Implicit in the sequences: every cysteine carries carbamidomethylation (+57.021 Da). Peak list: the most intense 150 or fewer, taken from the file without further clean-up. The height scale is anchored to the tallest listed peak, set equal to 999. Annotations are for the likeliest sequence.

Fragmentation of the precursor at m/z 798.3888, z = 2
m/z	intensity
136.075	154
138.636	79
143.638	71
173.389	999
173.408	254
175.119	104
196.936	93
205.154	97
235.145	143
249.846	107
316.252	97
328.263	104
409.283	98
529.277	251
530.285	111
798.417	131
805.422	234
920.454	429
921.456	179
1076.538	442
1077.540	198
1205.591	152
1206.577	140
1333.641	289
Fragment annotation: y1 +R 175.12, y5 529.28, y7 +YL 805.42, y8 +D 920.45, y10 +GV 1076.54, y11 +E 1205.59, y13 +GA 1333.64, a2 235.15, Y immonium 136.08, y5 M+1 530.29, y8 M+1 921.46, y10 M+1 1077.54
Peptide: VYGAEGVDYLPAAN[Deamidated]R (90%)
Mods: deamidation on N14
Elemental formula: C71H106N18O24
Monoisotopic mass: 1594.7627 Da
Precursor mass error: +0.2 ppm
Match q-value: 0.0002
Source protein: Formate--tetrahydrofolate ligase (fhs, A0A0D8FUQ0)
Position in protein: 462-476
Observed mass: 1594.763 Da
Stretches of unproven order: V1-Y2, G3-A4, G6-V7, Y9-L10, P11-N14

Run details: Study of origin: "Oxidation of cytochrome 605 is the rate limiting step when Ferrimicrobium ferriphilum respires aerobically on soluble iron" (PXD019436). This sample is of Ferrimicrobium acidiphilum DSM 19497 origin. The sample: run type: fraction series; strain: DSM 19497; material: cells; fraction: basic reverse phase fraction 07. Proteins were subjected to digestion with trypsin. How were the spectra acquired? On Orbitrap Fusion, using HCD.